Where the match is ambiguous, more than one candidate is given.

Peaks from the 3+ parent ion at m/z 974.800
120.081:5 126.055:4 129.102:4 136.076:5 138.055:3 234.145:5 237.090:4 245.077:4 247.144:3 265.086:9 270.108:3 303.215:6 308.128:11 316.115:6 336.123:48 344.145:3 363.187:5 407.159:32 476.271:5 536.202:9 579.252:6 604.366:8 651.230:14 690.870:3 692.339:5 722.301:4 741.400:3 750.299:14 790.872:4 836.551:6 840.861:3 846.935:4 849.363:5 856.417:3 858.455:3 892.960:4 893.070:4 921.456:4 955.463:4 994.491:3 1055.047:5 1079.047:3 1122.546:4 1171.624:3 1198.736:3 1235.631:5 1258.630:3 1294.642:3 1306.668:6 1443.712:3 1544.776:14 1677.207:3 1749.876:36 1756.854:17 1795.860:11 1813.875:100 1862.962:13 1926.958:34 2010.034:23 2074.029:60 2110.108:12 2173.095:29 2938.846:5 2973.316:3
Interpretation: C[Trioxidation]LAAEDVVFIGPDTHAIQAM[Oxidation]GDKIESK (confidence 85%); none of these (confidence 15%)
Modifications: trioxidation on C1 and oxidation on M20 | Elemental formula: C124H200N32O45S2 | Monoisotopic mass: 2921.3787 Da | Intensity explained: 83% | Backbone bonds with an ion: 19 of 26 | From protein: Propionyl-CoA carboxylase alpha chain, mitochondrial (PCCA, P05165) | Position in protein: 155-181 | Taxon: Homo sapiens
Peak assignments: 120.081 Imm-F; 129.102 y(1)-H2O; 234.145 y(2); 237.090 a(2); 245.077 int(ED); 247.144 int(VF); 265.086 b(2); 270.108 int(GPD); 308.128 a(3); 316.115 int(AED); 336.123 b(3); 344.145 int(EDV); 363.187 y(3); 407.159 b(4); 476.271 y(4); 536.202 b(5); 604.366 y(5); 651.230 b(6); 722.301 a(7); 750.299 b(7); 849.363 b(8); 955.463 y(18)-NH3²⁺; 994.491 y(9); 1122.546 y(10); 1235.631 y(11); 1258.630 y(23)²⁺; 1306.668 y(12); 1544.776 y(14); 1749.876 y(17)-CH4SO; 1756.854 y(16); 1795.860 y(17)-H2O; 1813.875 y(17); 1862.962 y(18)-CH4SO; 1926.958 y(18); 2010.034 y(19)-CH4SO; 2074.029 y(19); 2173.095 y(20)

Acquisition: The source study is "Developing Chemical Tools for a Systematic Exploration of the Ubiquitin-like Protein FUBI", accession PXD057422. Species sampled: Homo sapiens. Experimental condition: strain: HEK293T; material: cell lysate pulldown; extract: neutravidin affinity pulldown. Digestion of the proteins employed trypsin. Instrument: Orbitrap Exploris 480. Peaks come from MaxQuant's processed lists, in which most multiply charged fragments are given as 1+.